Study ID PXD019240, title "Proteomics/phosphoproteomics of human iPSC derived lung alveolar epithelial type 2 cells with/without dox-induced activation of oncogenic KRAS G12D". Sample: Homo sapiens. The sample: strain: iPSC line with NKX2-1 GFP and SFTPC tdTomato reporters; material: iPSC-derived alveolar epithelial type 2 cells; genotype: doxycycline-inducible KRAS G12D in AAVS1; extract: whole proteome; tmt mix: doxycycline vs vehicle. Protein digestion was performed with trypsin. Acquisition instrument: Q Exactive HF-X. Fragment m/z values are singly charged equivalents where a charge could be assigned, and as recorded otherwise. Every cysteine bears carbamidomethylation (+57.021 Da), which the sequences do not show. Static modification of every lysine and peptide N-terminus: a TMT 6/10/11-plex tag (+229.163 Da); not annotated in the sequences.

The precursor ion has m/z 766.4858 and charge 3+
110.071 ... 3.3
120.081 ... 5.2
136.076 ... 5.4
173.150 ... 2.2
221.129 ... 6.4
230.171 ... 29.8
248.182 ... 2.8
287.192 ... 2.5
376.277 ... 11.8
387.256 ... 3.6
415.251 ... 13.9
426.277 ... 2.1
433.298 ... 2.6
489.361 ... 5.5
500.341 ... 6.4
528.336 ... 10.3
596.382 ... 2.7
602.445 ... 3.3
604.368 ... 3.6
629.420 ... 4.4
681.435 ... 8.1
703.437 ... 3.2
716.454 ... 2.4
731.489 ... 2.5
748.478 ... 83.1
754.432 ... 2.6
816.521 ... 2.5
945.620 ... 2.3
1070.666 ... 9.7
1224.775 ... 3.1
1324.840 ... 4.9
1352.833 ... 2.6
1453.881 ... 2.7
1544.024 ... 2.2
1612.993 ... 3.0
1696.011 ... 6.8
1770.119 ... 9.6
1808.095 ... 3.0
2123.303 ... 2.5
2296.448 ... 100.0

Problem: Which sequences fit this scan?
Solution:
  GQIPEIKQTLEILK | 99%

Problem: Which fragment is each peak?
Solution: intact tag = 230.171, b2 = 415.251, y1 = 376.277, b3 = 528.336, y11 = 1770.119, b11 = 1696.011, a3 = 500.341, y2 = 489.361, a8 = 1324.840, a2 = 387.256, y3 = 602.445, b7 = 1224.775, b9 = 1453.881, b8 = 1352.833, b5 = 754.432, b1 = 287.192, y4 = 731.489, y6 = 945.620, y9 = 1544.024